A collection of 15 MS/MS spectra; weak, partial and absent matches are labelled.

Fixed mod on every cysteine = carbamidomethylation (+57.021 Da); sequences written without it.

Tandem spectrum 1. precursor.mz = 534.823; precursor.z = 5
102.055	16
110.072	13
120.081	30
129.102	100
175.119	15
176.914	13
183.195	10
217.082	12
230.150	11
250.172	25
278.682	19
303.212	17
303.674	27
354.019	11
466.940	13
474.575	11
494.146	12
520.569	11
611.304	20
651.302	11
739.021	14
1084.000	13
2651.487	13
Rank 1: not identified

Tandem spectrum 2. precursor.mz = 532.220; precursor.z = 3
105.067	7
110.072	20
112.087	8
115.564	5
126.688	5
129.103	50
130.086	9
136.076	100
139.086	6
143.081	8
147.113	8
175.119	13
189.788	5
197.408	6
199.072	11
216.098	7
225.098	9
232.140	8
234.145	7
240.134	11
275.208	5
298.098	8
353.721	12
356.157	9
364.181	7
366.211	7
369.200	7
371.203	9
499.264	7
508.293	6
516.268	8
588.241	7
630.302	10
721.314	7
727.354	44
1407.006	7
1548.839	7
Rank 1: no confident match

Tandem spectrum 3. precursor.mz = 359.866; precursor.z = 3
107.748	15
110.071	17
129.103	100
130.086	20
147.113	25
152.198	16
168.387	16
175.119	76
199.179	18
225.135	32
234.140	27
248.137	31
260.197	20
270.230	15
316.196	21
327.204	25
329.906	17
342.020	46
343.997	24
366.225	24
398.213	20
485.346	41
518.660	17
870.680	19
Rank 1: TARS(ph)PPKLK, 90%; else T(ph)ARSPPKLK, 10%
The doubt is over which residue is modified.
Mods: phosphorylation on S4
Cleavages seen: 3 of 8
Labelled peaks, assuming the first:
107.748	15 "?"
110.071	17 "?"
129.103	100 "y1-H2O"
130.086	20 "y1-NH3"
147.113	25 "y1"
152.198	16 "?"
168.387	16 "?"
175.119	76 "?"
199.179	18 "?"
225.135	32 "?"
234.140	27 "?"
248.137	31 "b5-H3PO4++"
260.197	20 "y2"
270.230	15 "?"
316.196	21 "?"
327.204	25 "precursor-H3PO4+++"
329.906	17 "?"
342.020	46 "?"
343.997	24 "?"
366.225	24 "?"
398.213	20 "b4-H3PO4"
485.346	41 "y4"
518.660	17 "?"
870.680	19 "?"

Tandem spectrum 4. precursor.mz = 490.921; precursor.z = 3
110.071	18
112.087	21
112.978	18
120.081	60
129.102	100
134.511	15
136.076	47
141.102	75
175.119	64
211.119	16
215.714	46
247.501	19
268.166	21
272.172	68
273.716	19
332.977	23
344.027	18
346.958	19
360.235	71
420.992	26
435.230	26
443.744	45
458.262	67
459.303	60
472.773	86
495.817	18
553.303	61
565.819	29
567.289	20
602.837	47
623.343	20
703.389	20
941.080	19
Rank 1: none found

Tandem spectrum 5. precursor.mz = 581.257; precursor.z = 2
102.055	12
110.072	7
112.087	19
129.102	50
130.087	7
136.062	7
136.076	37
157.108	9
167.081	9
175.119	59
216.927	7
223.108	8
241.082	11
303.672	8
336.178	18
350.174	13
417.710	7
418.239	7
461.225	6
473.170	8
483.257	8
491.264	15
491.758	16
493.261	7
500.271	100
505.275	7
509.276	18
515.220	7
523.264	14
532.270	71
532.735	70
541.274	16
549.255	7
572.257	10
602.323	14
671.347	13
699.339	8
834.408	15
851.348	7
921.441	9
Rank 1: no reliable match

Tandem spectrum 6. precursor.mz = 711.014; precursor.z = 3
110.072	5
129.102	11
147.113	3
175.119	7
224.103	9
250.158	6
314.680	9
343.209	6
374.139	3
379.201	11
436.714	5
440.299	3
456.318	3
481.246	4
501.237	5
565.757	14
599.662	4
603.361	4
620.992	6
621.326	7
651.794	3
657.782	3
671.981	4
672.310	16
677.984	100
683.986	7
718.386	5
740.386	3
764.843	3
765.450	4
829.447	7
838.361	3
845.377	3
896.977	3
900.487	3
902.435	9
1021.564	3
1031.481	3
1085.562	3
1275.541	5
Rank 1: no confident match

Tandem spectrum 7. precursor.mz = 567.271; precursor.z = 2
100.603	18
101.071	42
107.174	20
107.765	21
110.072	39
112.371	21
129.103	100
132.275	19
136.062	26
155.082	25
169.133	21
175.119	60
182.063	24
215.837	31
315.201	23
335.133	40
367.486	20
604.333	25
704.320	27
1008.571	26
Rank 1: unknown

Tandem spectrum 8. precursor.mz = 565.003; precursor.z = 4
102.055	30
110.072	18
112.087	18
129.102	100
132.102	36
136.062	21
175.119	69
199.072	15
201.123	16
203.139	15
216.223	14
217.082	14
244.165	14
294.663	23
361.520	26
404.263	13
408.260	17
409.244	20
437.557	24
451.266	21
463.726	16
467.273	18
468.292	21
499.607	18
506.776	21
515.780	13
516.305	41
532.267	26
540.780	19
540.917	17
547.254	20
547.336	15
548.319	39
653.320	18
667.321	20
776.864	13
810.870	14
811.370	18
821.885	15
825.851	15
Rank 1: none found

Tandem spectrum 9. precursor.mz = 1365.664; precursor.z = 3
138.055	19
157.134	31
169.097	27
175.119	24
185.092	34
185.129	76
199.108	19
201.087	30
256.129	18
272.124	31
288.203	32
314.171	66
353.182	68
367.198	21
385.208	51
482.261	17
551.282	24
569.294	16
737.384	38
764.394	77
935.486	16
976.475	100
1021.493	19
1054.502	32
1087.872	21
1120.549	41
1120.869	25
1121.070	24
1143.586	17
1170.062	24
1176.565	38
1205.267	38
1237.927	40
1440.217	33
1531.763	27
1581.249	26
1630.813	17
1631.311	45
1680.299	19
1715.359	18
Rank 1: unknown

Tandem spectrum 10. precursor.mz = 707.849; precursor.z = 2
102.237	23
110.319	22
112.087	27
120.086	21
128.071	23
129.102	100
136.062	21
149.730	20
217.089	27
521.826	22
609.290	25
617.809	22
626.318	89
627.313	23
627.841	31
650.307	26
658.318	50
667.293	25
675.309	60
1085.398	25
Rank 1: none found

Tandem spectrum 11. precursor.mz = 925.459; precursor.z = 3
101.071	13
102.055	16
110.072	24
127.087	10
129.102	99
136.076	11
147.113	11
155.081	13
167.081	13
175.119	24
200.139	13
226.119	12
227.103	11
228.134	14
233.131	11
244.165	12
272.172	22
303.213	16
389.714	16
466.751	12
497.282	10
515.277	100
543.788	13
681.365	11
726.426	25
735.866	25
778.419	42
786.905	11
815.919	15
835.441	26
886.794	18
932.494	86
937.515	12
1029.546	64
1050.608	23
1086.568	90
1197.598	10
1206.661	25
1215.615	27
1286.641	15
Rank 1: AKAADRLPNLSS(ph)PSAEGPPGPPSGPAPR, 80%; else AKAADRLPNLS(ph)SPSAEGPPGPPSGPAPR, 20%
The doubt is over which residue is modified.
Labelled peaks, assuming the first:
101.071	13 "?"
102.055	16 "imm E"
110.072	24 "?"
127.087	10 "b3-H2O++"
129.102	99 "?"
136.076	11 "?"
147.113	11 "?"
155.081	13 "int. GP"
167.081	13 "?"
175.119	24 "y1"
200.139	13 "b2"
226.119	12 "int. GPA"
227.103	11 "?"
228.134	14 "int. NL"
233.131	11 "?"
244.165	12 "?"
272.172	22 "y2"
303.213	16 "?"
389.714	16 "y8++"
466.751	12 "y10++"
497.282	10 "y5"
515.277	100 "y11++"
543.788	13 "y12++"
681.365	11 "y7"
726.426	25 "b7"
735.866	25 "y16++"
778.419	42 "y8"
786.905	11 "?"
815.919	15 "?"
835.441	26 "y9"
886.794	18 "?"
932.494	86 "y10"
937.515	12 "b9"
1029.546	64 "y11"
1050.608	23 "b10"
1086.568	90 "y12"
1197.598	10 "y13-H2O"
1206.661	25 "b12-H3PO4"
1215.615	27 "y13"
1286.641	15 "y14"

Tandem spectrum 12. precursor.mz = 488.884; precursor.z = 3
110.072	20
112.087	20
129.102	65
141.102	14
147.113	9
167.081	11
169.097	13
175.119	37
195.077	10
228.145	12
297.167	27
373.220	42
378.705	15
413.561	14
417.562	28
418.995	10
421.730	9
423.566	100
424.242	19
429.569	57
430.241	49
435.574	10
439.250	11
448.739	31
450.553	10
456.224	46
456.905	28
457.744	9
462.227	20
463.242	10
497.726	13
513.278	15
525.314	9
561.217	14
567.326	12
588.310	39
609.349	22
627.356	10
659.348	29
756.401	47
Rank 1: no peptide assigned

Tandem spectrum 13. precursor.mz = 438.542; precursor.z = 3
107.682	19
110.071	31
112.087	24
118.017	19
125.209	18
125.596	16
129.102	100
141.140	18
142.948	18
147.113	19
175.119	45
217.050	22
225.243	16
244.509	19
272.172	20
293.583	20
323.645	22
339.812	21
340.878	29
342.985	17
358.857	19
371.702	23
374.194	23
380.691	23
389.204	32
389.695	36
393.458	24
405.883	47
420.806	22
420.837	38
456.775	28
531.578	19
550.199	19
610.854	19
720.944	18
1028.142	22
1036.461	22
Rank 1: none found

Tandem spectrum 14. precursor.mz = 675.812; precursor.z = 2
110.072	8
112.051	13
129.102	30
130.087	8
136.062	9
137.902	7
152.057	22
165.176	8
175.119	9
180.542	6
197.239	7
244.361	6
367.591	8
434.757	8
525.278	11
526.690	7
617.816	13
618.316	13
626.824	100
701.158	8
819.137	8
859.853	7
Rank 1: no reliable match

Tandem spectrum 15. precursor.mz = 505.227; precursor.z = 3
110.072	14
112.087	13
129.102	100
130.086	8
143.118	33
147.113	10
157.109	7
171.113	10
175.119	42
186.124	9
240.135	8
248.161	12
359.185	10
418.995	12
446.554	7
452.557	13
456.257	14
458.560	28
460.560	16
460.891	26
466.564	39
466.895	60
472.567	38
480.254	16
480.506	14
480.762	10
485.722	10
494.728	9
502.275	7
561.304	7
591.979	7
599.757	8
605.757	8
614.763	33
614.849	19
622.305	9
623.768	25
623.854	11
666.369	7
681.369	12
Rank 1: no confident match

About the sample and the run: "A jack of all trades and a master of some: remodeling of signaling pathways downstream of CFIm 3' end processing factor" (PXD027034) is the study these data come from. Origin (species): Homo sapiens. MS used: Q Exactive HF.